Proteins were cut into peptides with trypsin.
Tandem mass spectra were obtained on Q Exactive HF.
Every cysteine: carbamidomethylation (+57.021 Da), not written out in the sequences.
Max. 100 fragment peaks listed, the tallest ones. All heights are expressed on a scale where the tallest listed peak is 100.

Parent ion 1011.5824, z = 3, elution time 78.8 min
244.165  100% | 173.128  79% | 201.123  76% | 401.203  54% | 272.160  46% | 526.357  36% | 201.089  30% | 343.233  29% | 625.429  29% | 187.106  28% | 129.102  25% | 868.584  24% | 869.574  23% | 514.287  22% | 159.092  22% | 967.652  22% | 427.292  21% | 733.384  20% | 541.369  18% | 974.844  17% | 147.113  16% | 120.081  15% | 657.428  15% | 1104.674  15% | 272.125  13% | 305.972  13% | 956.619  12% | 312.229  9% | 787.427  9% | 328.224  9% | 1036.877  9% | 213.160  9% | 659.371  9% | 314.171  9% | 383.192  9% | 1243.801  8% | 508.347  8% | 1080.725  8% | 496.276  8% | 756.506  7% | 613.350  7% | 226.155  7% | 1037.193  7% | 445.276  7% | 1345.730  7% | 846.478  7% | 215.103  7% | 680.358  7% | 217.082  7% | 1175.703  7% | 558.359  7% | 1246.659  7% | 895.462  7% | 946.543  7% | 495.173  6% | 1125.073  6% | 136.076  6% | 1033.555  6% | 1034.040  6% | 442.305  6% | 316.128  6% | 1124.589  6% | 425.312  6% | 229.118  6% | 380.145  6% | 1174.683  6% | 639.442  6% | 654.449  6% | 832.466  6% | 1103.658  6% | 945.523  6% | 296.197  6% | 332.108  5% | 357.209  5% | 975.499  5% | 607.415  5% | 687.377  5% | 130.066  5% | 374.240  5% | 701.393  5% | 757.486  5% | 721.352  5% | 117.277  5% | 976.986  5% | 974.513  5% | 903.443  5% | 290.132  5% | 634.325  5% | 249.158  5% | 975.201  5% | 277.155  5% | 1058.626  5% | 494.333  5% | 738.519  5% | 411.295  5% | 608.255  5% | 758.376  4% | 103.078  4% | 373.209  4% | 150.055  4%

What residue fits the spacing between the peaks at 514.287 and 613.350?
Gap: 99.063 | Match: valine (V) | Residue mass: 99.068

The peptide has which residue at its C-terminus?
Residue: lysine (K).

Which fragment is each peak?
  120.081 immonium F
  129.102 y1-H2O
  136.076 immonium Y
  147.113 y1
  173.128 a2
  201.123 b2
  213.160 int(IV)
  217.082 int(SE)
  226.155 y2-H2O
  229.118 int(LD)
  244.165 y2
  249.158 int(YL-CO)
  272.160 b3
  277.155 int(YL)
  296.197 int(VVP)
  312.229 int(LVV)
  314.171 int(LAE)
  328.224 int(TLL)
  332.108 int(DSE)
  343.233 y3
  373.209 a4
  380.145 int(SEY)
  383.192 b4-H2O
  401.203 b4
  411.295 int(LVVV)
  425.312 int(LLVV)
  427.292 int(LVTL)
  442.305 y4
  495.173 int(DSEY)
  496.276 b5-H2O
  514.287 b5
  541.369 y5
  613.350 b6
  654.449 y6
  787.427 b14++
  868.584 y8
  895.462 b16++
  967.652 y9
  976.986 b17++
  1080.725 y10
  1124.589 b20-H2O++
  1125.073 b20-NH3++
  1243.801 y11
  1246.659 b11
  1345.730 b12

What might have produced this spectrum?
{"SLAEIVKKDDFVLDSEYLVTLLVVVPK": 0.99}
Apparently also in the isolation window: DVGLKKEDIAMWEVNEAFSLVVLANIK, charge 3, m/z 1011.21; its peaks: b2 215.103, b3 272.125, y3 374.240, y4 445.276, y5 558.359, y6 657.428, y8 869.574